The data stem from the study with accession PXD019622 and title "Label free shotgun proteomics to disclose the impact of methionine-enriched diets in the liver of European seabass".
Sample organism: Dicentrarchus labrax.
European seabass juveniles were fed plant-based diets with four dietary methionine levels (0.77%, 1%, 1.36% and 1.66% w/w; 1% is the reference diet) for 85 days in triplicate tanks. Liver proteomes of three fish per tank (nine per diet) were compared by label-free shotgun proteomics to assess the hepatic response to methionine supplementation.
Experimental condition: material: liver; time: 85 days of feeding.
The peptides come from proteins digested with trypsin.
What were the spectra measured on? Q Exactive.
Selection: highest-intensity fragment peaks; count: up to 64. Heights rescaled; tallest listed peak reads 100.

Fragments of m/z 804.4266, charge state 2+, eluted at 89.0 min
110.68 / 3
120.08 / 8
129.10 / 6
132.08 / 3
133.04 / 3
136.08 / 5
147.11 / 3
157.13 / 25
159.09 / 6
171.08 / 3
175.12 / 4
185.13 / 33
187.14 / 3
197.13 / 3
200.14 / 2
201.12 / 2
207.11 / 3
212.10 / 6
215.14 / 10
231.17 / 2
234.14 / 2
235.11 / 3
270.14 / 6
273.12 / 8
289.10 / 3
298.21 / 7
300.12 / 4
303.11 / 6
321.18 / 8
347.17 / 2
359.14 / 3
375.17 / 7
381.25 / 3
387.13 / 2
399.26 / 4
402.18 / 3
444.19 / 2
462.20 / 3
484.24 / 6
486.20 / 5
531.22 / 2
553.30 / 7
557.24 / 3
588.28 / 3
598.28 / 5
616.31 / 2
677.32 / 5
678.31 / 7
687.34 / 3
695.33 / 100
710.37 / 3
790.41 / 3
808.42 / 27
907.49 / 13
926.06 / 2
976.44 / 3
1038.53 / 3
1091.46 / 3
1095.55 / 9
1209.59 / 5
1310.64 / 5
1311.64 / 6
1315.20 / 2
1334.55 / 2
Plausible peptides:
1. AIITNGMVIPNYSSK: 99%
Modified residues: none
Calculated mass: 1606.8389 Da
Explained intensity: 78%
Bond coverage: 13 of 14
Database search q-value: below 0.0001
Precursor neutral mass: 1606.839 Da
Marked peaks:
  147.11 y1
  234.14 y2
  321.18 y3
  484.24 y4
  598.28 y5
  695.33 y6
  808.42 y7
  907.49 y8
  1038.53 y9
  1095.55 y10
  1209.59 y11
  1310.64 y12
  185.13 b2
  298.21 b3
  399.26 b4
  129.10 y1-H2O
  677.32 y6-H2O
  678.31 y6-NH3
  790.41 y7-H2O
  381.25 b4-H2O
  553.30 b6-NH3
  157.13 a2
  187.14 internal-IT-CO
  197.13 internal-IT-H2O
  212.10 internal-PN
  215.14 internal-IT
  273.12 internal-TNG
  303.11 internal-NGM
  375.17 internal-PNY
  402.18 internal-NGMV
  462.20 internal-PNYS
  136.08 Y immonium
  1311.64 y12+i